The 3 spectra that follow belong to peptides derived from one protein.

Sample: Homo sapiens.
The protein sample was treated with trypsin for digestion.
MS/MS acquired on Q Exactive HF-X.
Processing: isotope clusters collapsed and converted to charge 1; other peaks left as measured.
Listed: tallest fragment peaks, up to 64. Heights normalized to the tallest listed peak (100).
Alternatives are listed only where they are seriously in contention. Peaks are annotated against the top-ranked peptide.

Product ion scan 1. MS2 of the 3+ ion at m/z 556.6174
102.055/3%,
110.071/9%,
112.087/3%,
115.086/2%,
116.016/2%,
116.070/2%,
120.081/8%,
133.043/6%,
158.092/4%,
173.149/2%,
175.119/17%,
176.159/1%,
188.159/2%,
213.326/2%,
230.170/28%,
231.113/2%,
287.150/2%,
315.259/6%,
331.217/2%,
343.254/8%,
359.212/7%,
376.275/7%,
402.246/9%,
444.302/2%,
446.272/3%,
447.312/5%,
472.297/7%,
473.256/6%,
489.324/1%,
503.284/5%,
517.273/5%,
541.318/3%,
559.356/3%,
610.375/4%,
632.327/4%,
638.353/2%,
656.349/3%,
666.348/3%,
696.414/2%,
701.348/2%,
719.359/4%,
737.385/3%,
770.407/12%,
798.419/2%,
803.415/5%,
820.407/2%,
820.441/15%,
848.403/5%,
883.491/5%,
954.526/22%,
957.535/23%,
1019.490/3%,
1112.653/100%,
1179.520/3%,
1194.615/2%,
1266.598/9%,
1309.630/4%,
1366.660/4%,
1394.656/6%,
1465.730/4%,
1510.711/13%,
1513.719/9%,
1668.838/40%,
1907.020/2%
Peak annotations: 175.12 (y1 +R), 402.25 (y3 +QV), 517.27 (y4 +D), 820.44 (y6 +FR), 1309.63 (y10), 359.21 (b1 +[TMT6plex]-E), 472.30 (b2 +I), 632.33 (b3 +C[Carbamidomethyl]), 719.36 (b4 +S), 848.40 (b5 +E), 1266.60 (b8 +FRD), 1394.66 (b9 +Q), 158.09 (y1-NH3), 656.35 (y5-NH3), 803.42 (y6-NH3), 1019.49 (y8-NH3), 1179.52 (y9-NH3), 701.35 (b4-H2O), 331.22 (a1), 444.30 (a2), 820.41 (a5), 1366.66 (a9), 102.06 (immonium E), 112.09 (immonium R-NH3), 120.08 (immonium F), 133.04 (immonium C(cam)), 230.17 (tag ion)
Proposed peptides:
* [TMT6plex]-EIC[Carbamidomethyl]SEFRDQVR | almost certain

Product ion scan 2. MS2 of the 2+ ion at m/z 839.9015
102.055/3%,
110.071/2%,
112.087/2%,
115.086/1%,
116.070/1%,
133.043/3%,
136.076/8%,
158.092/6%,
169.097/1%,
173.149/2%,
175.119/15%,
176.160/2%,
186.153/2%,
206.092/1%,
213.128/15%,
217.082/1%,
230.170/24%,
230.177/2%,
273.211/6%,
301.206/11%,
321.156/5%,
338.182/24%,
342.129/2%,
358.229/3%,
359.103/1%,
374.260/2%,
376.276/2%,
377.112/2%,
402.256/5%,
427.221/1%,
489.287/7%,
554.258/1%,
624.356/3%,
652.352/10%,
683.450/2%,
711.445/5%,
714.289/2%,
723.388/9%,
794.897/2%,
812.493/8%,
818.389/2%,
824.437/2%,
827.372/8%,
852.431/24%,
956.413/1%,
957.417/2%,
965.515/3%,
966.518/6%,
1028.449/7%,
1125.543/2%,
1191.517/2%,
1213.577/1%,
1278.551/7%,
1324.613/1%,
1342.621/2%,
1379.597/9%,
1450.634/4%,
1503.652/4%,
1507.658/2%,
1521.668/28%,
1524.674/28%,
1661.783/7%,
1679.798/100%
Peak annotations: 175.12 (y1 +R), 338.18 (y2 +Y), 554.26 (y4 +SE), 714.29 (y5 +C[Carbamidomethyl]), 827.37 (y6 +L), 956.41 (y7 +E), 301.21 (b1 +[TMT6plex]-A), 402.26 (b2 +T), 489.29 (b3 +S), 652.35 (b4 +Y), 723.39 (b5 +A), 852.43 (b6 +E), 965.52 (b7 +L), 1125.54 (b8 +C[Carbamidomethyl]), 158.09 (y1-NH3), 321.16 (y2-NH3), 273.21 (a1), 374.26 (a2), 624.36 (a4), 824.44 (a6), 359.10 (int C[Carbamidomethyl]SE-H2O), 377.11 (int C[Carbamidomethyl]SE), 102.06 (immonium E), 112.09 (immonium R-NH3), 133.04 (immonium C(cam)), 136.08 (immonium Y), 230.17 (tag ion)
Proposed peptides:
* [TMT6plex]-ATSYAELC[Carbamidomethyl]SEYR | almost certain

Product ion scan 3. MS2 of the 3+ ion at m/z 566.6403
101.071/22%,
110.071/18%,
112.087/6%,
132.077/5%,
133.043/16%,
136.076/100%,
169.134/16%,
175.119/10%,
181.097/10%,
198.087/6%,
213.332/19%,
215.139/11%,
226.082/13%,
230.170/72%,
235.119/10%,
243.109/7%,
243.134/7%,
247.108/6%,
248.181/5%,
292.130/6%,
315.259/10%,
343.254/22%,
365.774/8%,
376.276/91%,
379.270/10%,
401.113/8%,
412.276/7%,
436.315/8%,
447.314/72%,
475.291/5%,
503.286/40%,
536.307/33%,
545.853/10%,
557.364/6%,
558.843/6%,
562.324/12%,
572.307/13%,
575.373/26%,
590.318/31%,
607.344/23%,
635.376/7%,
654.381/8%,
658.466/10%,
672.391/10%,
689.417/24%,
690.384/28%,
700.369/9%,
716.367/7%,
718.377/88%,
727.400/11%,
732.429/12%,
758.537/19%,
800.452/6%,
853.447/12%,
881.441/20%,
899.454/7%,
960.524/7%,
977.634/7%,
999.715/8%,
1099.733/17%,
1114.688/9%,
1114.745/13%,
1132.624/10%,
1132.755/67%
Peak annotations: 376.28 (y1 +K[TMT6plex]), 447.31 (y2 +A), 575.37 (y3 +Q), 689.42 (y4 +N), 343.25 (b1 +[TMT6plex]-L), 503.29 (b2 +C[Carbamidomethyl]), 590.32 (b3 +S), 718.38 (b4 +Q), 881.44 (b5 +Y), 557.36 (y3-H2O), 672.39 (y4-NH3), 800.45 (y5-NH3), 572.31 (b3-H2O), 700.37 (b4-H2O), 315.26 (a1), 475.29 (a2), 562.32 (a3), 690.38 (a4), 853.45 (a5), 243.11 (int QN), 292.13 (int QY), 101.07 (immonium Q), 133.04 (immonium C(cam)), 136.08 (immonium Y), 230.17 (tag ion)
Proposed peptides:
* [TMT6plex]-LC[Carbamidomethyl]SQYQNQAK[TMT6plex] | almost certain

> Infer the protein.
Serine protease inhibitor Kazal-type 5 (SPINK5, Q9NQ38).

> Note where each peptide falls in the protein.
LCSQYQNQAK (296-305), ATSYAELCSEYR (360-371), EICSEFRDQVR (494-504).

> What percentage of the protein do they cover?
Coverage 3% (33/1064 residues).